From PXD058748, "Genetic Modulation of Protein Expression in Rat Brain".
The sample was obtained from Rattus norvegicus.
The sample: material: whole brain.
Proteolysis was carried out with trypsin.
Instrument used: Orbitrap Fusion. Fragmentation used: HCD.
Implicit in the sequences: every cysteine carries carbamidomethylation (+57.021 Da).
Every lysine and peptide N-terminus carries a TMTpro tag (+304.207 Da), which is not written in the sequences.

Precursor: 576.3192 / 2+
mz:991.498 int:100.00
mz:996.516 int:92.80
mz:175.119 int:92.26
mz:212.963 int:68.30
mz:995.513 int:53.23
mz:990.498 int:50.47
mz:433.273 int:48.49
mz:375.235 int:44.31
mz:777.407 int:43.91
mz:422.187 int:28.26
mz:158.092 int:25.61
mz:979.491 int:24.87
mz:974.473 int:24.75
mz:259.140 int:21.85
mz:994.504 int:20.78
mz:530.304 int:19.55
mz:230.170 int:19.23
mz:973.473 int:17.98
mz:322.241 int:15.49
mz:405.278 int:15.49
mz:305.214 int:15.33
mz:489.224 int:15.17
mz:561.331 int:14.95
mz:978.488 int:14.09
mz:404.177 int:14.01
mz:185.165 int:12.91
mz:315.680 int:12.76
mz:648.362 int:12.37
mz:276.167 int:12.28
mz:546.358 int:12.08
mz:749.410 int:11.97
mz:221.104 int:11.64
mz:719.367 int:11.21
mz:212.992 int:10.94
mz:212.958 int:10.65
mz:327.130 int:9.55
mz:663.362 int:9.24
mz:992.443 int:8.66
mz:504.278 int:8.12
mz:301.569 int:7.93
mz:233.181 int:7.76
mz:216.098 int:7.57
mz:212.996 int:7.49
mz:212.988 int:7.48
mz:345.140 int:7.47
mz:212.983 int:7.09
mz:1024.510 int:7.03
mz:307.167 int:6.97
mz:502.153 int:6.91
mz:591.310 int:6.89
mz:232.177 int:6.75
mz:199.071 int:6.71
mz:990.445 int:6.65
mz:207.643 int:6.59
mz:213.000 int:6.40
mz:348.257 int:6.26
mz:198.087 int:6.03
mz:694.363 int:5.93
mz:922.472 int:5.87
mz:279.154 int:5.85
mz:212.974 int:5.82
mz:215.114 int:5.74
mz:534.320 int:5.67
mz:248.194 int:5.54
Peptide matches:
1) QQSESLR: high, 95%
Chemical formula: C41[13C]7H83N13[15N]2O17
Calculated monoisotopic mass: 1150.6267 Da
Intensity explained: 30%
Bond coverage: 5 of 6
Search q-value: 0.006
Species: Rattus norvegicus
Precursor neutral mass: 1150.624 Da
Residues whose order the peaks leave open: S5-L6
Fragment ions: 175.119 = y1, 433.273 = b1, 375.235 = y3, 777.407 = b4, 158.092 = y1-17, 405.278 = a1, 305.214 = tag ion, 561.331 = b2, 648.362 = b3, 749.410 = a4, 719.367 = y6, 327.130 = internal QSE-18, 504.278 = y4, 345.140 = internal QSE, 591.310 = y5